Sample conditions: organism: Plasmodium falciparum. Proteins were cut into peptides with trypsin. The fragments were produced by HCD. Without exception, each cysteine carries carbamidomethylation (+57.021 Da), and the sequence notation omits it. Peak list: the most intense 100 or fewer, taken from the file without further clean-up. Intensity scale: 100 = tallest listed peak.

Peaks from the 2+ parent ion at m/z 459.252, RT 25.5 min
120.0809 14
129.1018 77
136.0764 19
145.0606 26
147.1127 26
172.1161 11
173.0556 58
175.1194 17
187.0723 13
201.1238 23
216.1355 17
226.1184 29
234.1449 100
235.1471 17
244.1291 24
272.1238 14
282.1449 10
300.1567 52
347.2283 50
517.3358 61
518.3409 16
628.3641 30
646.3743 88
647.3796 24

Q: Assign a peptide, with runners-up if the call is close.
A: DGVEGIISK
Posterior probability: 99%

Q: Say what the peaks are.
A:
| m/z | ion |
|---|---|
| 147.1127 | y1 |
| 234.1449 | y2 |
| 347.2283 | y3 |
| 517.3358 | y5 |
| 646.3743 | y6 |
| 173.0556 | b2 |
| 272.1238 | b3 |
| 129.1018 | y1-H2O |
| 216.1355 | y2-H2O |
| 628.3641 | y6-H2O |
| 145.0606 | a2 |
| 244.1291 | a3 |
| 187.0723 | internal-EG |
| 201.1238 | internal-IS |
| 282.1449 | internal-EGI-H2O |
| 300.1567 | internal-EGI |
| 235.1471 | y2 13C |
| 518.3409 | y5 13C |
| 647.3796 | y6 13C |

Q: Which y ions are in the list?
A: y1, y2, y3, y5 and y6.

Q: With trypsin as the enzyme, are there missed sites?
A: Count: 0.